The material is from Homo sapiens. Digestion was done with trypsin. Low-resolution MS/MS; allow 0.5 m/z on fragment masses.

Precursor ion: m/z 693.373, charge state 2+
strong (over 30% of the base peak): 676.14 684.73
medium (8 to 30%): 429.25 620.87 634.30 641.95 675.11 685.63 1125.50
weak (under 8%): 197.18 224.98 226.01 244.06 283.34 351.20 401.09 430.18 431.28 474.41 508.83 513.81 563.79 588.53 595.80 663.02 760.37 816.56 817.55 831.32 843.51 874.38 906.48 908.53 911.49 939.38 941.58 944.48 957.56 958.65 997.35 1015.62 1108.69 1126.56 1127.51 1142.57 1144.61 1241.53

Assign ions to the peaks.
244.06  y2 +PK
429.25  y4 +GK
816.56  y8
1015.62  y10 +AQ
1144.61  y11 +E
957.56  b9
1142.57  b11 +GK
1127.51  y11-NH3
939.38  b9-H2O
1125.50  b11-NH3
684.73  precursor-H2O²⁺
430.18  y4 isotope
817.55  y8 isotope
958.65  b9 isotope

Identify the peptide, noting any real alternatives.
1) QIEAQGSKDGKPK: very high, 99%

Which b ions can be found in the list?
b9 and b11.

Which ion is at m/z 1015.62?
m/z 1015.62, ion y10, the last 10 residues (AQGSKDGKPK), charge 1+.

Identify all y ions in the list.
y2, y4, y8, y10 and y11.